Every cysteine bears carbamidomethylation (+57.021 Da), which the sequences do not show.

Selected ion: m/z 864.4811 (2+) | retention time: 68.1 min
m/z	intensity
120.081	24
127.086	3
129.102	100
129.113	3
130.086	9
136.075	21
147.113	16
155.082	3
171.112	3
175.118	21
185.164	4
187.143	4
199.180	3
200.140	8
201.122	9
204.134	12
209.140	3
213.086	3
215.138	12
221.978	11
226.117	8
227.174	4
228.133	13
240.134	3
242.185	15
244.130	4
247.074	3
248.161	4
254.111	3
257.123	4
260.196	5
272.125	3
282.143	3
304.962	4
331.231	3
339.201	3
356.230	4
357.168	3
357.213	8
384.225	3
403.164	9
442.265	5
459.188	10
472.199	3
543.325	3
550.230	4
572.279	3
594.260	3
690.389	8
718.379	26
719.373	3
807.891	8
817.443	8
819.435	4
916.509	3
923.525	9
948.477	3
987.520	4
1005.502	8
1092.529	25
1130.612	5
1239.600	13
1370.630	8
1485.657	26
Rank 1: LKNLEDVVVPTMEIK, probability 0.99
Modifications: none | Chemical formula: C77H134N18O24S | Monoisotopic mass: 1726.9539 Da | Cleavages seen: 8 of 14 | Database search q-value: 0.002 | Source protein: Serine-protein kinase ATM (Atm, Q62388) | Position in protein: 2666-2680 | Stretches of unproven order: L1-K2, L4-E5, D6-V7, P10-E13
Annotated peaks:
129.102 → y1-H2O
130.086 → y1-NH3
147.113 → y1
242.185 → b2
260.196 → y2
339.201 → b3-NH3
356.230 → b3
718.379 → y6
817.443 → y7
916.509 → y8
1130.612 → y10

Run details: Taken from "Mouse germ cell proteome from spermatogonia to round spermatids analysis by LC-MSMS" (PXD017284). In terms of species, the sample is from Mus musculus. Protease for the digest: trypsin. The instrument was Q Exactive HF, and the fragmentation method was HCD.